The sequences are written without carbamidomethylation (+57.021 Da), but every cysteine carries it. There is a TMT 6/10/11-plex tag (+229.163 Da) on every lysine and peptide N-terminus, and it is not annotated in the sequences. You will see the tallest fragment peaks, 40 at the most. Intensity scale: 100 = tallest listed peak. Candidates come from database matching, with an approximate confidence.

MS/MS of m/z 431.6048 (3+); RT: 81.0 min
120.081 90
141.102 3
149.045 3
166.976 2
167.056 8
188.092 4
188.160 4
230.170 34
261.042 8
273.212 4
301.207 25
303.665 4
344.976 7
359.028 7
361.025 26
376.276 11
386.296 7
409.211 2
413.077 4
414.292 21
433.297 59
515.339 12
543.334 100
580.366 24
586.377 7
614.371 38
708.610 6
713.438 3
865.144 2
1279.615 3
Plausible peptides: {"ALEAVFGK": 0.99}
PTMs: only the fixed ones | Chemical formula: C55[13C]8H103N11[15N]2O15 | Calculated mass: 1291.7906 Da | Precursor mass error: +1.5 ppm | Backbone bonds with an ion: 7 of 7 | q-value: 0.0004 | Measured neutral mass: 1291.793 Da
Peak assignments: 376.276 (y1 +K); 433.297 (y2 +G); 580.366 (y3 +F); 301.207 (b1 +A); 414.292 (b2 +L); 543.334 (b3 +E); 614.371 (b4 +A); 713.438 (b5 +V); 273.212 (a1); 386.296 (a2); 515.339 (a3); 586.377 (a4); 120.081 (F immonium); 230.170 (cleaved tag)

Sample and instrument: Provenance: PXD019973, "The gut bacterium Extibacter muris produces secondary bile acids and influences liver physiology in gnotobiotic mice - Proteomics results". The sample was taken from Mus musculus. Experimental condition: material: liver. Peptides were generated by digestion with trypsin. Instrument | Q Exactive HF.